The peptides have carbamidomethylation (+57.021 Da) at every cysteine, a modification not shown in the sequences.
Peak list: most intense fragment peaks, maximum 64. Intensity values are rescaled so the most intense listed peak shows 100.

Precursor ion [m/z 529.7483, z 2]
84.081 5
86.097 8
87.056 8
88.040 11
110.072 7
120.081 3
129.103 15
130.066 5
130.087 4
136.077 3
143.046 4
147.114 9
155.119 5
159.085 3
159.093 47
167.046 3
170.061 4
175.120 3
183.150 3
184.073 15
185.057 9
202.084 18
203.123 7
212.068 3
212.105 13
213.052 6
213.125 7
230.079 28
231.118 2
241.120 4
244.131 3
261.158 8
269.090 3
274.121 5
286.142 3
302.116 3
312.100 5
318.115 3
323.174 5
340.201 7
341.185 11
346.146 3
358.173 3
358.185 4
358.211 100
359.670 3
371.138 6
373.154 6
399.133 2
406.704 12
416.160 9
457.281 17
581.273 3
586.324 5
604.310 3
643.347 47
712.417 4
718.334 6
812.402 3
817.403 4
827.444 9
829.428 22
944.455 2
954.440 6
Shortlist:
1. NDWGEVPNK	99%
Formula: C46H67N13O16; Precursor error: -0.8 ppm; Intensity explained: 73%; Bonds covered: 8 of 8; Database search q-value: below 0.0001; Observed mass: 1057.482 Da
Interpreted peaks: 147.114 -> y1, 261.158 -> y2, 358.211 -> y3, 457.281 -> y4, 586.324 -> y5, 643.347 -> y6, 829.428 -> y7, 944.455 -> y8, 230.079 -> b2, 416.160 -> b3, 129.103 -> y1-H2O, 130.087 -> y1-NH3, 244.131 -> y2-NH3, 340.201 -> y3-H2O, 341.185 -> y3-NH3, 812.402 -> y7-NH3, 406.704 -> y7-NH3++, 212.068 -> b2-H2O, 213.052 -> b2-NH3, 399.133 -> b3-NH3, 87.056 -> a1, 202.084 -> a2, 212.105 -> int PN, 274.121 -> int DW-CO, 286.142 -> int GEV, 302.116 -> int DW, 373.154 -> int WGE, 84.081 -> K-NH3 immonium, 88.040 -> D immonium, 159.093 -> W immonium

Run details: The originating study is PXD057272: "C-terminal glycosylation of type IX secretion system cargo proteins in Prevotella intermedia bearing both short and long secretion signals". Sample: Prevotella intermedia ATCC 25611 = DSM 20706. The sample: strain: ATCC 25611; medium: brain-heart infusion and tryptic soy broth with hemin, vitamin K and cysteine; time: 24 h growth. The protease used was trypsin. The mass spectrometer used for acquisition was Orbitrap Fusion Lumos.